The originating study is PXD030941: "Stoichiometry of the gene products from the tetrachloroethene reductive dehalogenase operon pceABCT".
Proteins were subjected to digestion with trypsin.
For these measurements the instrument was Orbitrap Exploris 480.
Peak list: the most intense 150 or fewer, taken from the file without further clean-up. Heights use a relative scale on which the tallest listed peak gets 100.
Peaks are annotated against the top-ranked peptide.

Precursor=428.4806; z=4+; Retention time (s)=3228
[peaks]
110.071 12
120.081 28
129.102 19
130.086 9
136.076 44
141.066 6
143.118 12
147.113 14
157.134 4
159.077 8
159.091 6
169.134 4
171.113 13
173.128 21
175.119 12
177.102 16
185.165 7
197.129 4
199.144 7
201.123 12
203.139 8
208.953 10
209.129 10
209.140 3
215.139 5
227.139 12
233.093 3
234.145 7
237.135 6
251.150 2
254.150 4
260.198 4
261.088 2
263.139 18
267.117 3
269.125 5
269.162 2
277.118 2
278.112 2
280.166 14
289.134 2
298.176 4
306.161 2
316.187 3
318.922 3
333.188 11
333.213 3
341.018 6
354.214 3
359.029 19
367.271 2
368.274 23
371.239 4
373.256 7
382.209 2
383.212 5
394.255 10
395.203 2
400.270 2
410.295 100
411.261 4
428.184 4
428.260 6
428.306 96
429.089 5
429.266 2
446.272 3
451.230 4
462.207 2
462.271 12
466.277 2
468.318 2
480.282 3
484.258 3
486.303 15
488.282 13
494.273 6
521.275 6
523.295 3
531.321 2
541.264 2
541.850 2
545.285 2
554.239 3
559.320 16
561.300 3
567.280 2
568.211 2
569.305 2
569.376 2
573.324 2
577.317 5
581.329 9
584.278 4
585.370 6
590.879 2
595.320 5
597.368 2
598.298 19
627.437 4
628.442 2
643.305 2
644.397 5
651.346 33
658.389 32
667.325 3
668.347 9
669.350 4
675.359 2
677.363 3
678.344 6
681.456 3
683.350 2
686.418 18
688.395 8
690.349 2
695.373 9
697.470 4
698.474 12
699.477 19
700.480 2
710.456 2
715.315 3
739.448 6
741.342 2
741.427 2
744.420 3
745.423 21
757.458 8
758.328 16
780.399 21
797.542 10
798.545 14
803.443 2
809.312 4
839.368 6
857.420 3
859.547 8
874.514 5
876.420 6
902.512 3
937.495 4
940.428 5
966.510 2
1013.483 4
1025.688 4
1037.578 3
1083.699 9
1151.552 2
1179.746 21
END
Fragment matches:
147.113: y1 +K
584.278: y5
683.350: y6 +V
780.399: y7 +P
940.428: y8 +C(+57.02)
462.271: b4
559.320: b5 +P
280.166: b5^2
658.389: b6 +V
129.102: y1-18
130.086: y1-17
462.207: y8-17^2
110.071: imm. H
136.076: imm. Y
Proposed peptide: KYGLPVLC(+57.02)PVDHQGK
Certainty: confident
Modifications: carbamidomethylation on C8; Chemical formula: C77H123N21O21S; Mass error: +0.6 ppm; Observed mass: 1709.893 Da; Residues whose order the peaks leave open: K1-L4, D11-G14